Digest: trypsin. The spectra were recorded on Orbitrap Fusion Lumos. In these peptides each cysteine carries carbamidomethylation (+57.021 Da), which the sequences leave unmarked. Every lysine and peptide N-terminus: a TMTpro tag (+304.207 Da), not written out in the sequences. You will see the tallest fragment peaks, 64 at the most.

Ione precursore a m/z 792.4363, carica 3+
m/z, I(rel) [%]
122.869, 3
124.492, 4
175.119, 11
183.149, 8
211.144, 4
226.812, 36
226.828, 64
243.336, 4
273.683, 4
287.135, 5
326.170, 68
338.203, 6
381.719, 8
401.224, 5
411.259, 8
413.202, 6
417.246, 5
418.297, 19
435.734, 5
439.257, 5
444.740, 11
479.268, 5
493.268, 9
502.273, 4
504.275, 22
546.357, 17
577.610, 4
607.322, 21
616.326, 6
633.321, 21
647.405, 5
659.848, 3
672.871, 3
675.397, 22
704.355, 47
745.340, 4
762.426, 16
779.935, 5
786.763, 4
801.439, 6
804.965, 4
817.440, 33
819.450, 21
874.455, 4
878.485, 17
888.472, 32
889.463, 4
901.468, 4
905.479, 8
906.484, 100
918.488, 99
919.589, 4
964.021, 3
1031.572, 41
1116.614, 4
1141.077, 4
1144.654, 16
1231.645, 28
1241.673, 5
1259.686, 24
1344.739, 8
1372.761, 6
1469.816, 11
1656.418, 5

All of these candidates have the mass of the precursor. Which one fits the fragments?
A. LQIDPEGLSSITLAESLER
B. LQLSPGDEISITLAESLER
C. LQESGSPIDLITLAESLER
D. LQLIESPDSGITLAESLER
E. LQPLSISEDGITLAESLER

C: LQESGSPIDLITLAESLER. In terms of matched b and y ions, the counts are 11 for A, 11 for B, 21 for C, 11 for D and 11 for E.

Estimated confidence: very strong
Fragment annotation: b6 906.484, y8 918.488, int PID 326.170, y6 704.355, y9 1031.572, y7 817.440, b6-18 888.472, b9 1231.645, y11 1259.686, b3 675.397, y4 504.275, b5 819.450, y5 633.321, b1 418.297, b2 546.357, a6 878.485, b4 762.426, y10 1144.654, y13 1469.816, y1 175.119, int PI-28 183.149, b10 1344.739, b5-18 801.439, int SPID 413.202, y12 1372.761, y11-18 1241.673, int PIDL 439.257, a3 647.405, y3 417.246, y2-17 287.135, b8 1116.614, precursor-17^3 786.763, y8-17 901.468, b6-17 889.463, int PI 211.144